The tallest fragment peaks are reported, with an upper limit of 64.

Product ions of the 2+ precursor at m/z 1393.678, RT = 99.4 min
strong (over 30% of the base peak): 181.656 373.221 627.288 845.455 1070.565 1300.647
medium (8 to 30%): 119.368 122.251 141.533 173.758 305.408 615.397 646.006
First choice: EFAGENVPQAC[Carbamidomethyl]VAITEPQPLFDPTR, 60%
Marked peaks:
- 373.22: y3
- 1070.57: y9
- 1300.65: y11
- 845.46: y7
- 627.29: internal-PQAC[Carbamidomethyl]VA

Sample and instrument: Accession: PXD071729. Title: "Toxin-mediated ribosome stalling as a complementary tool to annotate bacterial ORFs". Organism of origin: Mycobacterium tuberculosis H37Rv. The peptides result from digestion with trypsin. MS/MS acquired on Orbitrap Eclipse.